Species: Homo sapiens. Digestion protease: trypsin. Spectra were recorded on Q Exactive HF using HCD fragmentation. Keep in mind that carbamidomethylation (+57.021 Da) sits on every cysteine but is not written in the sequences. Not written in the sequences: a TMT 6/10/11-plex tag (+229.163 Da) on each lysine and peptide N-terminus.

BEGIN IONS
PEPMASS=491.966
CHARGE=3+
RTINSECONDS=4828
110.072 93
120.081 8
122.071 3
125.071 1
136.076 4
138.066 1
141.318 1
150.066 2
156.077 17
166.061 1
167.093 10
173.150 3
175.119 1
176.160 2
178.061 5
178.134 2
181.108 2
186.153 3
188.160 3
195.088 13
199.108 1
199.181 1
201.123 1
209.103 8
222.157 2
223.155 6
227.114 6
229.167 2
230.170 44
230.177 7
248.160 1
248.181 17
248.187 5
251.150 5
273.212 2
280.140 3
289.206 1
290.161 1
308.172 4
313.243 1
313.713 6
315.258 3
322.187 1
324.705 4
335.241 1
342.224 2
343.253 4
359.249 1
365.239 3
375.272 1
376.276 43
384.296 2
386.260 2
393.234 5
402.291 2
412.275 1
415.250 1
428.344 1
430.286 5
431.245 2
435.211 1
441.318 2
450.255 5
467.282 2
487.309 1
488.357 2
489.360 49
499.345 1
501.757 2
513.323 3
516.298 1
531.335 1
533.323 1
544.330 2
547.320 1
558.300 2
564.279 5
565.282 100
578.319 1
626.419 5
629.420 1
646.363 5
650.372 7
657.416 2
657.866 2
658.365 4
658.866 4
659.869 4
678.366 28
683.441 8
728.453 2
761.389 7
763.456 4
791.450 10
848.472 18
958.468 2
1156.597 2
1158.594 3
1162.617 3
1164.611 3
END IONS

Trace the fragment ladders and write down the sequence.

The 3+ precursor ion, m/z 491.966, has neutral mass 1472.876 Da.

Starting from water plus a proton (19.018), the y series reads from the C-terminus:
y1 376.276: +357.258 = K(+229.16)
y2 489.360: +113.084 = L/I
y3 626.419: +137.059 = H
y4 683.441: +57.022 = G
Step from the final y ion to the whole peptide (MH+): 790.44 = a stretch of undetermined residues

Start at 1.007 (a proton) and follow the b series from the N-terminus:
b1 393.234: +392.227 = Y with the terminal +229.16
b2 450.255: +57.021 = G
b3 565.282: +115.027 = D
b4 678.366: +113.084 = L/I
b5 791.450: +113.084 = L/I
b6 848.472: +57.022 = G
Between the last b ion and the whole peptide (MH+ - H2O): 607.40 = a stretch of undetermined residues

The sequence assigned to this spectrum is YGDLLGHLK, and its computed mass is 1472.876 Da. The steps do not tell L from I, so the letters chosen there are not shown by the ladders.

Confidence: 0.99
Peak assignments: 376.276 (y1), 489.360 (y2), 626.419 (y3), 313.713 (y3²⁺), 683.441 (y4), 342.224 (y4²⁺), 393.234 (b1), 450.255 (b2), 565.282 (b3), 678.366 (b4), 791.450 (b5), 848.472 (b6), 359.249 (y1-NH3), 365.239 (a1), 650.372 (a4), 763.456 (a5), 167.093 (GH-CO internal), 195.088 (GH internal), 223.155 (HL-CO internal), 251.150 (HL internal), 308.172 (LGH internal), 110.072 (immonium H), 136.076 (immonium Y), 230.170 (whole tag)